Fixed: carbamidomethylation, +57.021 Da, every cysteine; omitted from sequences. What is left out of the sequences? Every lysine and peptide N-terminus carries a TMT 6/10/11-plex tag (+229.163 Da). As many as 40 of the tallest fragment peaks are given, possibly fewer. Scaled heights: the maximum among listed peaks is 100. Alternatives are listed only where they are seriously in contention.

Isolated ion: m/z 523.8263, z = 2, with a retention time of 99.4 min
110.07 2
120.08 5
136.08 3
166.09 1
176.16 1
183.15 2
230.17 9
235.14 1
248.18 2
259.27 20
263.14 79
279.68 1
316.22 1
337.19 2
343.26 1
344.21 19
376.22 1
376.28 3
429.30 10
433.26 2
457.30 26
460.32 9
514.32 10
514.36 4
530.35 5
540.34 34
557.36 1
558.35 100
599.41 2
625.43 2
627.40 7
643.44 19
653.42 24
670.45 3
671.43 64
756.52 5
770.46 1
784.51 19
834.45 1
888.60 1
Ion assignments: 120.08 is Imm-F; 166.09 is y1; 230.17 is cleaved tag; 263.14 is y2; 316.22 is a1; 344.21 is b1; 376.22 is y3; 429.30 is a2; 457.30 is b2; 530.35 is a3; 540.34 is b3-18; 558.35 is b3; 643.44 is a4; 653.42 is b4-18; 671.43 is b4; 756.52 is a5; 784.51 is b5
Interpretation: NITILPF, probability 99%
Mods: only the fixed ones
Theoretical neutral mass: 1045.6375 Da
Precursor mass error: +0.5 ppm
Matched intensity: 84%
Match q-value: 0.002
Protein: UDP-N-acetylmuramate--L-alanine ligase (murC, P40778)
Position in protein: 47-53
Taxon: Bacillus subtilis
Observed mass: 1045.638 Da

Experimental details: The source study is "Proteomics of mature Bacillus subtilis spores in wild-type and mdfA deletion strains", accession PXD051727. Taxon: Bacillus subtilis PY79. Sample conditions: strain: PY79; material: mature spores; extract: high pH reversed-phase peptide fraction; fraction: 6. Cleavage enzyme: trypsin. Analysis was carried out on Orbitrap Fusion.